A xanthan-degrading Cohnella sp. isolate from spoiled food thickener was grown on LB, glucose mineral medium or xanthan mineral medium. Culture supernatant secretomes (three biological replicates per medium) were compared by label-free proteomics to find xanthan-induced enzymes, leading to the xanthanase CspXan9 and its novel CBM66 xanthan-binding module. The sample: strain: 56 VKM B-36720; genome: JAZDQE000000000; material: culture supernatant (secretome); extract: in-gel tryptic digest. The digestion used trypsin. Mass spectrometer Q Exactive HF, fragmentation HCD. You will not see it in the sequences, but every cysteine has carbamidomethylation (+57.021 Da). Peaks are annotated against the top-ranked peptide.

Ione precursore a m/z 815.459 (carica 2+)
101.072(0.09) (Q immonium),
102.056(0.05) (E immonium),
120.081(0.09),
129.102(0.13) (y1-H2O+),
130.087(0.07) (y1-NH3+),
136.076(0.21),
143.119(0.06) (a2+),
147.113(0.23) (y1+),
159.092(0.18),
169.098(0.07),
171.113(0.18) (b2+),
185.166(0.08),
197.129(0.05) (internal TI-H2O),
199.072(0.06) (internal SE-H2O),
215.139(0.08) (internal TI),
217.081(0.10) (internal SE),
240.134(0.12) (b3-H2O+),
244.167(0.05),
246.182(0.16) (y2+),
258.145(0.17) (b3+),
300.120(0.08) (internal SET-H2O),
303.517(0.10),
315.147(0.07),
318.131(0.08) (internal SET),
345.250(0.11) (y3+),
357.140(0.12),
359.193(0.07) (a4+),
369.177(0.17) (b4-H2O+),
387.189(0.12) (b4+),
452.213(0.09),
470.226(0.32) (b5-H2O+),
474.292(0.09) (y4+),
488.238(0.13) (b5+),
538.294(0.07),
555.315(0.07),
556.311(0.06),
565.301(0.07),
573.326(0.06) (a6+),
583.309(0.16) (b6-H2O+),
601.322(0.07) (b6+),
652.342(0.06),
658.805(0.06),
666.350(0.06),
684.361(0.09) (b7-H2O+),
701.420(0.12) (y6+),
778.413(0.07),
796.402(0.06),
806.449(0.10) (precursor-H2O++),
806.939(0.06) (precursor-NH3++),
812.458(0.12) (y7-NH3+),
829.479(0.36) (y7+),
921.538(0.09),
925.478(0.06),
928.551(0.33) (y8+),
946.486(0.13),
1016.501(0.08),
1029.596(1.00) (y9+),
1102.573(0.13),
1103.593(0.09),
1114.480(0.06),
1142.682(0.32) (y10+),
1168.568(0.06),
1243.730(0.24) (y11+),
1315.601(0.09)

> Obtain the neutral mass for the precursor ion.
(m/z − 1.00728) × 2 = 1628.903 Da.

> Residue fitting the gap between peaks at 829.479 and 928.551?
The match is valine (V): gap 99.072, residue mass 99.068.

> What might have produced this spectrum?
- LGSETITVQNLEVVK: secure

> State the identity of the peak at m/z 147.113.
The peak at m/z 147.113 belongs to y1+, i.e. the last residue (K), charge 1+.

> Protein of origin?
Large ribosomal subunit protein uL3 (rplC, A0ABT6TAM5, Cohnella hashimotonis), residues 162 to 176.